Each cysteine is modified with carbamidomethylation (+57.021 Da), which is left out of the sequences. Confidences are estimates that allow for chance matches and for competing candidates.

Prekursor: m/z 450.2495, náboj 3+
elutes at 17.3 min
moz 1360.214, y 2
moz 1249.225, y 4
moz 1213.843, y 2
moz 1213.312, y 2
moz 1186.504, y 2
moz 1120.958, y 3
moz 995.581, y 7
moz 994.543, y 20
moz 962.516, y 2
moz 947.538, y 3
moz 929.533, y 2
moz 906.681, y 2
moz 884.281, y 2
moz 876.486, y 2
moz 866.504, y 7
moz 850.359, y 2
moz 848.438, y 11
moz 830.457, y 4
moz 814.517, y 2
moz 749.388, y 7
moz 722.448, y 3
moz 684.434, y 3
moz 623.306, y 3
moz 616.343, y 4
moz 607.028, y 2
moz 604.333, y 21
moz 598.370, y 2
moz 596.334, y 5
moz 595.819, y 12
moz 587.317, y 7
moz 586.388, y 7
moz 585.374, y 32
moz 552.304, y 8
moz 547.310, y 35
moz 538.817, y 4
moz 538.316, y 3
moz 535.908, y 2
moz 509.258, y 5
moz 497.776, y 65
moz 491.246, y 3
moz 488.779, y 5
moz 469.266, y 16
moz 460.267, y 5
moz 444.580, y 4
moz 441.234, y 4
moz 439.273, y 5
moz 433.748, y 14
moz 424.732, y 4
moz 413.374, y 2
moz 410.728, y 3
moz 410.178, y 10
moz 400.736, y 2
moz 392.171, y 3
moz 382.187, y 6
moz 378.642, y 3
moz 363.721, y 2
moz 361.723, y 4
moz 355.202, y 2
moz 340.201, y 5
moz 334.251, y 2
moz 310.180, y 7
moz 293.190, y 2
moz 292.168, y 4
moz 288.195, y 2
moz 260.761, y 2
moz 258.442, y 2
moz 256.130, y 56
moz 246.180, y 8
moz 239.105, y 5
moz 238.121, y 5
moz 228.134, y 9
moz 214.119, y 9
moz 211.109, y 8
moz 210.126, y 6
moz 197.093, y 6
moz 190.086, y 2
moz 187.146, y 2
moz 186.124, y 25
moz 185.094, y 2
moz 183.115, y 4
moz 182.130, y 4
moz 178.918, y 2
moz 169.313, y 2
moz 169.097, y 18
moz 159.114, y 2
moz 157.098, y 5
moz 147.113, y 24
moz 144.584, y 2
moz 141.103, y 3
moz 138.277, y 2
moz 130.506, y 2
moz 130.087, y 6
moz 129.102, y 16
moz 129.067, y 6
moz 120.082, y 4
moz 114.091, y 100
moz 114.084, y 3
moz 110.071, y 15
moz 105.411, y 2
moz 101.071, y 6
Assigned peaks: 147.113 [y1]; 246.180 [y2]; 585.374 [y5]; 293.190 [y5^2]; 361.723 [y6^2]; 433.748 [y8^2]; 469.266 [y9^2]; 994.543 [y10]; 497.776 [y10^2]; 547.310 [y11^2]; 604.333 [y12^2]; 256.130 [b2]; 355.202 [b3]; 129.102 [y1-H2O]; 130.087 [y1-NH3]; 595.819 [y12-NH3^2]; 238.121 [b2-H2O]; 239.105 [b2-NH3]; 114.091 [a1]; 228.134 [a2]; 444.580 [precursor-NH3^3]; 101.071 [int(GA-CO)]; 129.067 [int(GA)]; 157.098 [int(VG)]; 186.124 [int(NV-CO)]; 214.119 [int(NV)]; 340.201 [int(PNK)]; 110.071 [Imm-H]
Top candidate: (ac)-VNVGAGSHPNKVK
ID confidence: 0.99
Also possible: none
PTMs: acetylation on the N-terminus | Precursor mass error: +0.6 ppm | Explained intensity: 65% | Cleavages seen: 9 of 12 | Residues whose order the peaks leave open: G6-S7, P9-K11

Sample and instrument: The biological material was derived from Homo sapiens. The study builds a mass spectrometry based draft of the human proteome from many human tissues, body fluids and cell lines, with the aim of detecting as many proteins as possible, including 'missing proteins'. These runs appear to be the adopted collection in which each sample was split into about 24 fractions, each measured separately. Proteolysis: trypsin. Fragmentation was carried out by HCD.